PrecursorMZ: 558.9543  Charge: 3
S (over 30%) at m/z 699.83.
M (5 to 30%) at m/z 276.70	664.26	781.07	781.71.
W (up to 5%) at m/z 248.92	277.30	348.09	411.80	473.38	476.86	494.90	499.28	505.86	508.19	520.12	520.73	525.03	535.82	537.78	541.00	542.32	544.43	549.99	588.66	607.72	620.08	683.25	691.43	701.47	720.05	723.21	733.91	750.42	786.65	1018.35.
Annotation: {"y8++": 476.86, "y11++": 664.26, "y12++": 699.83, "y13++": 781.07, "b3": 348.09, "a2": 248.92}
Call: LYAIM[+15.9949]DEKNSIYAK (highly likely, 90%)
Elemental formula: C75H119N17O24S
Calculated mass: 1673.8335 Da
Explained intensity: 65%
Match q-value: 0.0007
From protein: ATPase subunit of ABC transporter with duplicated ATPase domains (C8U37_1239, A0A2T5IBQ4)
Residues: 92-105
Organism: Trichococcus patagoniensis
Stretches of unproven order: I4-D6, E7-K14

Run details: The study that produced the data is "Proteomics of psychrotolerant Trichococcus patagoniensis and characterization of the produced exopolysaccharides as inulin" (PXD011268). The analysed material came from Trichococcus patagoniensis. Recorded for this sample: strain: DSM 18806T; material: cells; treatment: growth at 0 °C; extract: French press lysate, in-gel tryptic digest; fraction: gel slice b. Digestion enzyme: trypsin. The fragmentation method was CID, and the measurements were made on LTQ Orbitrap. Fragments were measured at unit resolution, so match them within 0.5 m/z.